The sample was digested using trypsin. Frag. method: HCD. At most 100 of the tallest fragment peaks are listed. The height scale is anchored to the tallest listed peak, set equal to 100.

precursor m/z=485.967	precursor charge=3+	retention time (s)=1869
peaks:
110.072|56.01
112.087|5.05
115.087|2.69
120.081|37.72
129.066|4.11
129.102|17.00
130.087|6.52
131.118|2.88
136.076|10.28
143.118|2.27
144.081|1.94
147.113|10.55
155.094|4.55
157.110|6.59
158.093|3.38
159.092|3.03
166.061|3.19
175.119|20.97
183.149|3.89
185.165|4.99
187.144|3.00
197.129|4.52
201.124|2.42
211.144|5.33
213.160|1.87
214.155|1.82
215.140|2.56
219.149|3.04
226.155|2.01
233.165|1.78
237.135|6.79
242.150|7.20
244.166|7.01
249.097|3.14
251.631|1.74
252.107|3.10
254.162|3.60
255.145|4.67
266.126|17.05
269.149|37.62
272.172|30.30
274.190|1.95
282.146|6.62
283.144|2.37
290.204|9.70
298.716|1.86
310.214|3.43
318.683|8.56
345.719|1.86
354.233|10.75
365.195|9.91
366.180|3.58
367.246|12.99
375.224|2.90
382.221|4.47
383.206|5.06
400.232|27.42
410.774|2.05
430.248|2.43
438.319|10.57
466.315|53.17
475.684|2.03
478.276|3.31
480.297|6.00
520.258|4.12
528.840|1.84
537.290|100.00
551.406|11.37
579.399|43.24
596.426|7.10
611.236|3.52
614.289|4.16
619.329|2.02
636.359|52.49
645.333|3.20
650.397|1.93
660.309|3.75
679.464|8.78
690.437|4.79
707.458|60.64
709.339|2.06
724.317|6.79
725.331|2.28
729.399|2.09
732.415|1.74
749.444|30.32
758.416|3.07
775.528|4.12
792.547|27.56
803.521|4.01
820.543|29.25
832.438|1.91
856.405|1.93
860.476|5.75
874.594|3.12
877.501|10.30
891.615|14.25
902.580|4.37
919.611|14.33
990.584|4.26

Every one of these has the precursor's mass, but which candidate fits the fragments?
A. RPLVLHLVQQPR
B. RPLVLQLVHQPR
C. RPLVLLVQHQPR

It is B, RPLVLQLVHQPR.

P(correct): 0.99
Ion assignments: 175.119 y1, 272.172 y2, 400.232 y3, 537.290 y4, 269.149 y4 2+, 636.359 y5, 318.683 y5 2+, 749.444 y6, 375.224 y6 2+, 877.501 y7, 990.584 y8, 650.397 y11 2+, 254.162 b2, 367.246 b3, 466.315 b4, 579.399 b5, 290.204 b5 2+, 707.458 b6, 354.233 b6 2+, 820.543 b7, 410.774 b7 2+, 919.611 b8, 528.840 b9 2+, 157.110 y1-H2O, 158.093 y1-NH3, 255.145 y2-NH3, 382.221 y3-H2O, 383.206 y3-NH3, 619.329 y5-NH3, 732.415 y6-NH3, 860.476 y7-NH3, 237.135 b2-NH3, 690.437 b6-NH3, 345.719 b6-NH3 2+, 803.521 b7-NH3, 902.580 b8-NH3, 438.319 a4, 551.406 a5, 679.464 a6, 792.547 a7, 891.615 a8, 480.297 precursor-NH3 3+, 183.149 int PL-CO, 185.165 int LV-CO, 211.144 int PL, 213.160 int LV, 214.155 int LQ-CO, 242.150 int LQ, 266.126 int HQ, 310.214 int PLV, 365.195 int VHQ, 478.276 int QLVH, 110.072 H immonium, 112.087 R-NH3 immonium